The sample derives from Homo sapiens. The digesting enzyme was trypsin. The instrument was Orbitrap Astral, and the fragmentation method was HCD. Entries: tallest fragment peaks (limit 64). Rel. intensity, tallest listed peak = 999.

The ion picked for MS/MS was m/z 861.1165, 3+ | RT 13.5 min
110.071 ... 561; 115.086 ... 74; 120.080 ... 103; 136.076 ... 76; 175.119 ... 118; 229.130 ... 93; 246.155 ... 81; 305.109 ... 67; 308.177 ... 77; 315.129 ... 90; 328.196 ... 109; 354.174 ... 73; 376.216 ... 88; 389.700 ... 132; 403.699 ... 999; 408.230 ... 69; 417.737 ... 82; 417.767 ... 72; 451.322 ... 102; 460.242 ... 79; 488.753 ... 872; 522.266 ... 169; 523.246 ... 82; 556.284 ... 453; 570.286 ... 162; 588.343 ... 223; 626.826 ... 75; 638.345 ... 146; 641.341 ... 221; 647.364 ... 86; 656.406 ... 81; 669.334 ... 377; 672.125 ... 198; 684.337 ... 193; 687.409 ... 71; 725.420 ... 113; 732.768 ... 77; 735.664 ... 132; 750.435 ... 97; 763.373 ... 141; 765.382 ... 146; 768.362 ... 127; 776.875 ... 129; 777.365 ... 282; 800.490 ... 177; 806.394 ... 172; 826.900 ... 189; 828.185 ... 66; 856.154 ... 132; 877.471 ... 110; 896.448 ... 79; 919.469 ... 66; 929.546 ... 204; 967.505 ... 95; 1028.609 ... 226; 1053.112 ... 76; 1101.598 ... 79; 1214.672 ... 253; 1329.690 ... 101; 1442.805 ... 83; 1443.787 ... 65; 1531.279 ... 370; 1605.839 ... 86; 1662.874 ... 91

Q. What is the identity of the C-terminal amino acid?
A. That is arginine (R).

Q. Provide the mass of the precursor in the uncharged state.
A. 2580.328 Da, i.e. (m/z − 1.00728) × 3.

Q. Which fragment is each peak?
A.
175.119 y1 +R
246.155 y2 +A
588.343 y6
687.409 y7 +V
800.490 y8 +L
929.546 y9 +E
1028.609 y10 +V
1214.672 y12 +GE
1329.690 y13 +D
1442.805 y14 +L
1605.839 y15 +Y
1662.874 y16 +G
638.345 y18(3+) +HL
522.266 b2 +[+304.2071]-C[+57.0215]G
669.334 b3 +F
806.394 b4 +H
403.699 b4(2+)
919.469 b5 +L
460.242 b5(2+)
488.753 b6(2+) +G
570.286 b7(2+) +Y
626.826 b8(2+) +L
684.337 b9(2+) +D
777.365 b11(2+) +GE
826.900 b12(2+) +V
229.130 y2-17
328.196 y3-17
768.362 b11-18(2+)
641.341 a3
110.071 immonium H
120.080 immonium F
136.076 immonium Y

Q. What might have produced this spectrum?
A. [+304.2071]-C[+57.0215]GFHLGYLDGEVELVSGVVAR (99%)